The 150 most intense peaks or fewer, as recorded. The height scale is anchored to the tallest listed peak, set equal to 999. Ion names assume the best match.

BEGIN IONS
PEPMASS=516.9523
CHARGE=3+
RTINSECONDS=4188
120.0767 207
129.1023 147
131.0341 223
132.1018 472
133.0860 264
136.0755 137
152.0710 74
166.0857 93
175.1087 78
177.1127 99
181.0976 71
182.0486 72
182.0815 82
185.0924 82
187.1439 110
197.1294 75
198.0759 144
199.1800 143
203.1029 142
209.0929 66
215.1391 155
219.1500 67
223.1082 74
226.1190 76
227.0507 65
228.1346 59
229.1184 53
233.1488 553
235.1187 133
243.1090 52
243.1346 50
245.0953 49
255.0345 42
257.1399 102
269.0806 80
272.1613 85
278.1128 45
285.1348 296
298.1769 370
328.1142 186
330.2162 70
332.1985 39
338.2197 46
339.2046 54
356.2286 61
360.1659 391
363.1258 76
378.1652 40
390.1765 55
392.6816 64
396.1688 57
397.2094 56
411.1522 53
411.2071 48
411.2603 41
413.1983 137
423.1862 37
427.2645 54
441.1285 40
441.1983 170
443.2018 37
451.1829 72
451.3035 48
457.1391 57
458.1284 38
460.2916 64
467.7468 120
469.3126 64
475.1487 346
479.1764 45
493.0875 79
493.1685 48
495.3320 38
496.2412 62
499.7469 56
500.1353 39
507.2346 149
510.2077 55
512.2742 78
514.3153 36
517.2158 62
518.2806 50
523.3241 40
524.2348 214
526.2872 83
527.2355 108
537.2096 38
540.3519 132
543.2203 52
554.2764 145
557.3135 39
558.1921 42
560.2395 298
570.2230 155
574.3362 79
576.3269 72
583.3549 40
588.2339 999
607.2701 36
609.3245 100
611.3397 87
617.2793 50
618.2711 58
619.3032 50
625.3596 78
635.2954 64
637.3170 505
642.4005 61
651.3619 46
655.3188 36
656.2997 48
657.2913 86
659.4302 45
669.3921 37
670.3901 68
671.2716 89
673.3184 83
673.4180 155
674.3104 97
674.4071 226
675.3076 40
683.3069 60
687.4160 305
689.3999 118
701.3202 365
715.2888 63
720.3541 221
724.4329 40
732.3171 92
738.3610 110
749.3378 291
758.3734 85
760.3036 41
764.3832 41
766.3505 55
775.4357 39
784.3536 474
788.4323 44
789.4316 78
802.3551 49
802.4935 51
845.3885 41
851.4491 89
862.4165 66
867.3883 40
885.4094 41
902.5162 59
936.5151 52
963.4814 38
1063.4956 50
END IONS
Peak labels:
| m/z | ion |
|---|---|
| 223.1082 | y2 |
| 228.1346 | b2 |
| 338.2197 | b3-18 |
| 339.2046 | b3-17 |
| 356.2286 | b3 |
| 360.1659 | y3 |
| 451.3035 | b4-18 |
| 469.3126 | b4 |
| 507.2346 | y4 |
| 523.3241 | b5-17 |
| 540.3519 | b5 |
| 618.2711 | y5-17 |
| 635.2954 | y5 |
| 670.3901 | b6-17 |
| 687.4160 | b6 |
| 732.3171 | y6-17 |
| 749.3378 | y6 |
| 845.3885 | y7-17 |
| 862.4165 | y7 |
| 1063.4956 | y9-17 |
Call: LNKLAFLNQFHFG
Reliability: probable
Next best: none
Modifications: none | Molecular formula: C75H109N19O17 | Calculated mass: 1547.8249 Da | Precursor error: +6.6 ppm | Explained intensity: 13% | Bonds covered: 10 of 12 | Organism: Homo sapiens | Neutral mass: 1547.835 Da | Order taken from the database: L1-N2, F12-G13

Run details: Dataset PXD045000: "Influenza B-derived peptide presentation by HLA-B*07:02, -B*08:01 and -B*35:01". Sample organism: Homo sapiens. Sample conditions: strain: C1R.B*35:01; material: B-lymphoblastoid cells; genotype: transfected with HLA-B*35:01; treatment: uninfected; extract: HLA class I peptides immunopurified with W6/32 antibody; fraction: pool 3. The peptides under study were measured in the absence of a protease digestion step. Acquisition was done on Q Exactive.